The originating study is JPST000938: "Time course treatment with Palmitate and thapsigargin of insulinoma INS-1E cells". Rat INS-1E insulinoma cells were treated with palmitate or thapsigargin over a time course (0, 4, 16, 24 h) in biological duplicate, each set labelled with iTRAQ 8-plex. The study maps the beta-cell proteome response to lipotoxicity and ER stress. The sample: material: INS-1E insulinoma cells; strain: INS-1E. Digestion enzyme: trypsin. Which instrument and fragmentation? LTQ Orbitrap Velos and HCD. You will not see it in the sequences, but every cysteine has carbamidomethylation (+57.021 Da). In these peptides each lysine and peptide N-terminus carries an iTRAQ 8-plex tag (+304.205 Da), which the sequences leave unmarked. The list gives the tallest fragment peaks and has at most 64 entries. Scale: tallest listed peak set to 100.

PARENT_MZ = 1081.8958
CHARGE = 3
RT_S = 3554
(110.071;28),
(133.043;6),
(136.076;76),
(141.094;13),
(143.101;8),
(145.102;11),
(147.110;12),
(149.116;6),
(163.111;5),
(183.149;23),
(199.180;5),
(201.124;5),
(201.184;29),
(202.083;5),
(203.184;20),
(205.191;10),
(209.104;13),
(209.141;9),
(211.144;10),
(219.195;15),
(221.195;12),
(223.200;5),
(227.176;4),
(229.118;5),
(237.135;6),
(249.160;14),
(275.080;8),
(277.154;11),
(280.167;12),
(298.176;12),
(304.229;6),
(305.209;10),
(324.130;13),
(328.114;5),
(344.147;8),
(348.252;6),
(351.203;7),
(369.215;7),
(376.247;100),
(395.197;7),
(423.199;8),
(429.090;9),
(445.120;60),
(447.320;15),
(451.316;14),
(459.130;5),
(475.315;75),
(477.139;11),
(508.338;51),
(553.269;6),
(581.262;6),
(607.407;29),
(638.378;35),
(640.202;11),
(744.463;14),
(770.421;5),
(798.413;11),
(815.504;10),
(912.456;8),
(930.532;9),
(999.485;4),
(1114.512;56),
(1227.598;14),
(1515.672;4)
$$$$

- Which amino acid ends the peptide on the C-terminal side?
  Lysine, i.e. K.

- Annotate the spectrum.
  451.32 -> y1; 508.34 -> y2; 607.41 -> y3; 744.46 -> y4; 815.50 -> y5; 930.53 -> y6; 376.25 -> b1; 475.32 -> b2; 638.38 -> b3; 798.41 -> b4; 912.46 -> b5; 999.49 -> b6; 1114.51 -> b7; 1227.60 -> b8; 348.25 -> a1; 447.32 -> a2; 770.42 -> a4; 183.15 -> int PL-CO; 199.18 -> int LL-CO; 201.12 -> int LS; 202.08 -> int NS; 209.10 -> int AH; 209.14 -> int HV-CO; 211.14 -> int PL; 227.18 -> int LL; 229.12 -> int DI; 237.14 -> int HV; 249.16 -> int IY-CO; 275.08 -> int CN; 277.15 -> int IY; 280.17 -> int PLS-H2O; 298.18 -> int PLS; 324.13 -> int DAH; 328.11 -> int DDP; 344.15 -> int LDD; 369.22 -> int PLSA; 423.20 -> int VDAH; 477.14 -> int CNSD; 110.07 -> immonium H; 133.04 -> immonium C(cam); 136.08 -> immonium Y; 305.21 -> intact tag

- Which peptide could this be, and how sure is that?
  AVYCNSDIYLLDDPLSAVDAHVGK
How sure: 99%

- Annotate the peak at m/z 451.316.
  The signal at m/z 451.316 corresponds to y1, namely the last residue (K), charge 1+.